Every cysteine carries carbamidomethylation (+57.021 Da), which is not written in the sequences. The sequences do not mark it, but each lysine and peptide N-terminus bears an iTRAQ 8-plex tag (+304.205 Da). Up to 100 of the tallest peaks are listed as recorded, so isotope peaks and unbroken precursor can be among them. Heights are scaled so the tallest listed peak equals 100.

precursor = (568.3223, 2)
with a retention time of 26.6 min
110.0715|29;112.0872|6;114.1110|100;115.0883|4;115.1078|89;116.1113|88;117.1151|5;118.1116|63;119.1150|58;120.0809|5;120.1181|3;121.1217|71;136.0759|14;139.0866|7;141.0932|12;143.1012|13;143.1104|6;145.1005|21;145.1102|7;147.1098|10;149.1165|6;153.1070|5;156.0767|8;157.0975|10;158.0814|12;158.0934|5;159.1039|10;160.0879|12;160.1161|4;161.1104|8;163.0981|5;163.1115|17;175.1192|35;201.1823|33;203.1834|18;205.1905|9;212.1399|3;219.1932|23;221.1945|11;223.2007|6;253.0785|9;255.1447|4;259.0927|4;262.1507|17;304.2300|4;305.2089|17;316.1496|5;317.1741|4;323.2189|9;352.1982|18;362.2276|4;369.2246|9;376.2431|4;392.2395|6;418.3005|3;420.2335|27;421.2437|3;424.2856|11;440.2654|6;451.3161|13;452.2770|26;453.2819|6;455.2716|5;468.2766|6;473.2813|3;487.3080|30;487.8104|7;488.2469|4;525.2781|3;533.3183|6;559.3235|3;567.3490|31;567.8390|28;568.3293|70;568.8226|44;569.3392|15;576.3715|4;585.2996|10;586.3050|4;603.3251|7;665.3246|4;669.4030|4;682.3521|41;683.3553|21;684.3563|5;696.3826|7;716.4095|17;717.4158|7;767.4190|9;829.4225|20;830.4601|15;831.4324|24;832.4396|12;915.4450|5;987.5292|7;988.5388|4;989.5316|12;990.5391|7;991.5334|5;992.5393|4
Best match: DIYAPPR (high)
Mods: only the fixed ones; Elemental formula: C45[13C]7H82N13[15N]O14; Error: -3.5 ppm; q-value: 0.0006; Organism: Penaeus vannamei; Precursor neutral mass: 1134.630 Da
Annotated peaks: y1+ 175.1192, y3+ 369.2246, y4+ 440.2654, y5+ 603.3251, y6+ 716.4095, b1+ 420.2335, b2+ 533.3183, b3+ 696.3826, b4+ 767.4190, y1-NH3+ 158.0934, y2-NH3+ 255.1447, y3-NH3+ 352.1982, a1+ 392.2395, precursor-H2O++ 559.3235, R-NH3 immonium 112.0872, Y immonium 136.0759, cleaved tag 305.2089, reporter 114.1110, reporter 115.1078, reporter 116.1113, reporter 117.1151, reporter 118.1116, reporter 119.1150, reporter 120.1181, reporter 121.1217, y6+ iso1 717.4158

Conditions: Derived from Penaeus vannamei. Sample conditions: material: hepatopancreas; treatment: white spot syndrome virus infection; time: 12 h post infection. Digested with trypsin. Mass spectrometer: Q Exactive HF.